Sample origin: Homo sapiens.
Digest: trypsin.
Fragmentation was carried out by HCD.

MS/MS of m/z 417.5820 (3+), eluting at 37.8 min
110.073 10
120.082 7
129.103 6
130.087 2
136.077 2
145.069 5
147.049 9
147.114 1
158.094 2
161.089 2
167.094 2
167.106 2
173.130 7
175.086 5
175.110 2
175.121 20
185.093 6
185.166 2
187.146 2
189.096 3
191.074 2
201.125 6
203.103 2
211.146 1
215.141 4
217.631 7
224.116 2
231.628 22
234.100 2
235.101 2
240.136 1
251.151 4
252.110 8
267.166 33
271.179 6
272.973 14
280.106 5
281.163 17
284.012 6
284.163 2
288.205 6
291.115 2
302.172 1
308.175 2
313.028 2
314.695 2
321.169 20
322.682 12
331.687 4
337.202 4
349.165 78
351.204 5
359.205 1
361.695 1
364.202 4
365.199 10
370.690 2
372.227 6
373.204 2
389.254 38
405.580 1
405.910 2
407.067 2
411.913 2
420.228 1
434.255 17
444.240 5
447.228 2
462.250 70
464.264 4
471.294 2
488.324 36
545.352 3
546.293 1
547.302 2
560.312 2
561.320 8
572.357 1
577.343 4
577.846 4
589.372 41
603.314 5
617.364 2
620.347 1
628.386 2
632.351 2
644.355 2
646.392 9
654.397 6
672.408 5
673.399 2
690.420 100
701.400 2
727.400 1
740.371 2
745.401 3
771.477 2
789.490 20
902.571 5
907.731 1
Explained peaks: [(175.12, "y1"), (288.21, "y2"), (389.25, "y3"), (488.32, "y4"), (589.37, "y5"), (690.42, "y6"), (789.49, "y7"), (902.57, "y8"), (577.34, "y11++"), (349.17, "b4"), (175.09, "b4++"), (462.25, "b5"), (231.63, "b5++"), (561.32, "b6"), (281.16, "b6++"), (331.69, "b7++"), (158.09, "y1-NH3"), (271.18, "y2-NH3"), (372.23, "y3-NH3"), (471.29, "y4-NH3"), (672.41, "y6-H2O"), (673.40, "y6-NH3"), (337.20, "y6-NH3++"), (771.48, "y7-H2O"), (444.24, "b5-H2O"), (644.36, "b7-H2O"), (322.68, "b7-H2O++"), (745.40, "b8-H2O"), (373.20, "b8-H2O++"), (321.17, "a4"), (434.26, "a5"), (173.13, "internal VT-CO"), (175.11, "internal TT-CO"), (185.09, "internal TT-H2O"), (187.15, "internal TL-CO"), (201.13, "internal VT"), (203.10, "internal TT"), (215.14, "internal TL"), (251.15, "internal HL"), (252.11, "internal GGH"), (284.16, "internal VTT-H2O"), (302.17, "internal VTT"), (308.18, "internal GHL"), (365.20, "internal GGHL"), (110.07, "imm(H)"), (577.85, "y11++ M+1")]
Plausible peptides:
1. PGGHLVTTVTLR (secure, 99%)
Modified residues: none
Matched intensity: 76%
From protein: Indolethylamine N-methyltransferase (INMT, O95050)
Residues: 189-200
Taxon: Homo sapiens
Order not fixed by the main ion series: G2-H4